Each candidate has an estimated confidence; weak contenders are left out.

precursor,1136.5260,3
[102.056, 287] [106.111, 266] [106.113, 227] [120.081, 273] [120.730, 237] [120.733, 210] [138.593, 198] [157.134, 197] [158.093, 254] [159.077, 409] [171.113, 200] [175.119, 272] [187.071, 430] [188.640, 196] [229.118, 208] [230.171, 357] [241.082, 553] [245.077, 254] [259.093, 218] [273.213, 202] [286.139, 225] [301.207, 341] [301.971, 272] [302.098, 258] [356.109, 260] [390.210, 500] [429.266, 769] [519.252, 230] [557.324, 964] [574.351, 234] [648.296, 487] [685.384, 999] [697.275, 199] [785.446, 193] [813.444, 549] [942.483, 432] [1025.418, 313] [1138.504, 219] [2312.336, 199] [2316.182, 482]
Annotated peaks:
y1+ +R: 175.119
y4+ +GGT: 390.210
y5+ +E: 519.252
y6+ +E: 648.296
y9+ +FDD: 1025.418
y10+ +I: 1138.504
b1+ +[TMT6plex]-A: 301.207
b2+ +Q: 429.266
b3+ +Q: 557.324
b4+ +Q: 685.384
b5+ +Q: 813.444
b6+ +E: 942.483
y1-NH3+: 158.093
a1+: 273.213
a5+: 785.446
GT internal: 159.077
AV internal: 171.113
DA internal: 187.071
LD internal: 229.118
EE-H2O internal: 241.082
ED internal: 245.077
EE internal: 259.093
AVD internal: 286.139
DDA internal: 302.098
E immonium: 102.056
F immonium: 120.081
cleaved tag: 230.171
Proposed peptide: [TMT6plex]-AQQQQEEEDAAVDALDDALIFDDEEGGTR
P(correct): 90%
Modified residues: a TMT 6/10/11-plex tag on the N-terminus; Elemental formula: C138[13C]4H220N37[15N]O59; Bonds covered: 12 of 28; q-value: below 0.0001; Measured neutral mass: 3406.556 Da

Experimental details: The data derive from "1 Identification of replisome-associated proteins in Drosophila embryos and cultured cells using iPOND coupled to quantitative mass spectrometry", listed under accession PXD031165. Species: Drosophila melanogaster. Proteins were digested with trypsin. Spectra were acquired by HCD fragmentation.